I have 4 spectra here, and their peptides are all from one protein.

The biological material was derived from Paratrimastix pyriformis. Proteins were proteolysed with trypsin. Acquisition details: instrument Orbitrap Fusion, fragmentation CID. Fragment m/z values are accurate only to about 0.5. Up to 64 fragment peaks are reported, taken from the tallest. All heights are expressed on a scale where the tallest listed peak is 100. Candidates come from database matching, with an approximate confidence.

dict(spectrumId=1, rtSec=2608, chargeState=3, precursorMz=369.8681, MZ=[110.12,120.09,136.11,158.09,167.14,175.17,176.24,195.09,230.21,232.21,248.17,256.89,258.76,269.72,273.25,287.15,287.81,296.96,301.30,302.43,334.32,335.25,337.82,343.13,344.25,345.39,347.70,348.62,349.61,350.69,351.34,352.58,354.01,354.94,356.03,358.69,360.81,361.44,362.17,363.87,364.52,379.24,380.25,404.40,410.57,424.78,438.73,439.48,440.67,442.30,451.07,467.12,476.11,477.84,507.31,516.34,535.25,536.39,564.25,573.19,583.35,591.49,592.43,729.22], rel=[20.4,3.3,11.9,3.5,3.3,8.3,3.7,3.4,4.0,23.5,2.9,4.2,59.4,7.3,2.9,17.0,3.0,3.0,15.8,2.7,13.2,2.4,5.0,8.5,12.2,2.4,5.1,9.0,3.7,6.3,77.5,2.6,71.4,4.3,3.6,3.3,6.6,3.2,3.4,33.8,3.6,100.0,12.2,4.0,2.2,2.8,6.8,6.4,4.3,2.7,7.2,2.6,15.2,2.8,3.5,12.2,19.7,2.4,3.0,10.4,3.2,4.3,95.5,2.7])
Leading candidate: (+229.16)-AAYGHFGR
Estimated confidence: very strong
Fragment assignments: 175.17 y1; 232.21 y2; 379.24 y3; 516.34 y4; 258.76 y4 2+; 287.15 y5 2+; 301.30 b1; 535.25 b3; 592.43 b4; 273.25 a1; 344.25 a2; 363.87 parent-H2O 3+; 110.12 immonium H; 120.09 immonium F; 136.11 immonium Y; 380.25 y3 isotope; 536.39 b3 isotope

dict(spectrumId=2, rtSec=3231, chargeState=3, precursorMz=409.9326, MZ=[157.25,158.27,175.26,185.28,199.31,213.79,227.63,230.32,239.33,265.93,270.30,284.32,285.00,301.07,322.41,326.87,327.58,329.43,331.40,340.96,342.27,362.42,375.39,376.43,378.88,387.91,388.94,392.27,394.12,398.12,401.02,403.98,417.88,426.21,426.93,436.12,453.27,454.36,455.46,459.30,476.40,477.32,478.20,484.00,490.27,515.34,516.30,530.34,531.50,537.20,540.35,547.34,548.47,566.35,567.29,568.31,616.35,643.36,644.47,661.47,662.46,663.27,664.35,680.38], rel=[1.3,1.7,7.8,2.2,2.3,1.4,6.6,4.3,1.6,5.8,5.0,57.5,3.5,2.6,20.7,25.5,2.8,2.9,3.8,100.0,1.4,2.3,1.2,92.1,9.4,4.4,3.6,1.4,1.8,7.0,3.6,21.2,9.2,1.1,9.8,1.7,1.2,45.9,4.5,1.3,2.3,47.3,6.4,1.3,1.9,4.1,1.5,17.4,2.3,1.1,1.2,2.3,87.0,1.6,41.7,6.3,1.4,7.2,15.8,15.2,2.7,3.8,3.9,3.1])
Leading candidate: (+229.16)-SHLLATK(+229.16)
Estimated confidence: very strong
Fragment assignments: 477.32 y2; 548.47 y3; 661.47 y4; 331.40 y4 2+; 387.91 y5 2+; 454.36 b2; 567.29 b3; 284.32 b3 2+; 680.38 b4; 340.96 b4 2+; 426.93 b6 2+; 530.34 y3-H2O; 644.47 y4-NH3; 322.41 y4-H2O 2+; 378.88 y5-H2O 2+; 417.88 b6-H2O 2+; 376.43 y1 or b5 2+; 403.98 parent-H2O 3+; 455.46 b2 isotope; 478.20 y2 isotope; 531.50 y3-H2O isotope; 568.31 b3 isotope

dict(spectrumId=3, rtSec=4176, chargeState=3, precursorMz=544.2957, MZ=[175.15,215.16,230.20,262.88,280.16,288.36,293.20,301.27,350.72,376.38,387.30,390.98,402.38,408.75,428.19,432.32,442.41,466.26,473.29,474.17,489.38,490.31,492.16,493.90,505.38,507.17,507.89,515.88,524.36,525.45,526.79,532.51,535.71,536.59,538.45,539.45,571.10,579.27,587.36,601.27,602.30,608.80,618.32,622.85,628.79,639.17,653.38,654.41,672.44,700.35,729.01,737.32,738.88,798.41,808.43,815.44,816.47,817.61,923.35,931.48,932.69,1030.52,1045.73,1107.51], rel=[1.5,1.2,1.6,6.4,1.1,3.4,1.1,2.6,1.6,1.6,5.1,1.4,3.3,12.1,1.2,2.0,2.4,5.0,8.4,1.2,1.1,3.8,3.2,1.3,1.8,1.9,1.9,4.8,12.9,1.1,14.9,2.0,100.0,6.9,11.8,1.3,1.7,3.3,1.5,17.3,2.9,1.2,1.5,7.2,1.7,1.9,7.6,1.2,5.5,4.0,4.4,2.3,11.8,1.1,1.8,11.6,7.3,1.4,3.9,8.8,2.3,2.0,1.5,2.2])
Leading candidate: (+229.16)-TAAQVDYEHVIR
Estimated confidence: very strong
Fragment assignments: 288.36 y2; 387.30 y3; 524.36 y4; 262.88 y4 2+; 653.38 y5; 931.48 y7; 466.26 y7 2+; 1030.52 y8; 515.88 y8 2+; 402.38 b2; 473.29 b3; 601.27 b4; 700.35 b5; 815.44 b6; 1107.51 b8; 622.85 b9 2+; 729.01 b11 2+; 538.45 parent-H2O 3+; 474.17 b3 isotope; 525.45 y4 isotope; 602.30 b4 isotope; 654.41 y5 isotope

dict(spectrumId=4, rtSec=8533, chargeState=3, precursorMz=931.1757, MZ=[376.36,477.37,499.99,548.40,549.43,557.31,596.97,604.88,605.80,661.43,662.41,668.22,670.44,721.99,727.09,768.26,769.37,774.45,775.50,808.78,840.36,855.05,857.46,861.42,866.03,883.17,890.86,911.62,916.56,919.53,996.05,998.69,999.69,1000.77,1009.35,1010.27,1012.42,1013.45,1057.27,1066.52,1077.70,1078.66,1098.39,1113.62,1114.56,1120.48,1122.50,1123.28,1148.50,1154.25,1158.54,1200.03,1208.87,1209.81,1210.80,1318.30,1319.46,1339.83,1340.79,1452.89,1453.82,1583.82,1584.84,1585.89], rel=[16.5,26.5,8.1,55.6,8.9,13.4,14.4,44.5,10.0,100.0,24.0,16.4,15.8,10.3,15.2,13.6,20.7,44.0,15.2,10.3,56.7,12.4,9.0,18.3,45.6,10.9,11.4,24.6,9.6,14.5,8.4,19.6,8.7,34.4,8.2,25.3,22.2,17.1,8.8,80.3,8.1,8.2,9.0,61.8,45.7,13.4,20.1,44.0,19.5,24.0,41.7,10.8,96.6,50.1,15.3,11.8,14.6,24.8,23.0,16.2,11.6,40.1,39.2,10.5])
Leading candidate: (+229.16)-FGYATNETPELMPLSHLLATK(+229.16)
Estimated confidence: very strong
Fragment assignments: 376.36 y1; 477.37 y2; 548.40 y3; 661.43 y4; 774.45 y5; 911.62 y6; 998.69 y7; 499.99 y7 2+; 604.88 y9 2+; 1339.83 y10; 1452.89 y11; 840.36 y13 2+; 890.86 y14 2+; 1098.39 y18 2+; 769.37 b5; 1113.62 b8; 1583.82 b12; 1066.52 b17 2+; 1122.50 b18 2+; 1158.54 b19 2+; 1000.77 b16-H2O 2+; 1057.27 b17-H2O 2+; 670.44 y10 2+ or b10 2+; 727.09 y11 2+ or b11 2+; 1012.42 y16 2+ or b7; 1208.87 y9 or b20 2+; 549.43 y3 isotope; 662.41 y4 isotope; 775.50 y5 isotope; 999.69 y7 isotope; 1114.56 b8 isotope; 1340.79 y10 isotope; 1453.82 y11 isotope; 1584.84 b12 isotope

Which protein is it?
S-adenosylmethionine synthase (PAPYR_3833, A0ABQ8UNS9).

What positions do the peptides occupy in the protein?
TAAQVDYEHVIR (64-75), FGYATNETPELMPLSHLLATK (130-150), SHLLATK (144-150), AAYGHFGR (368-375).

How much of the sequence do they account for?
The sequence coverage is 41 of 392 residues, equal to 10%.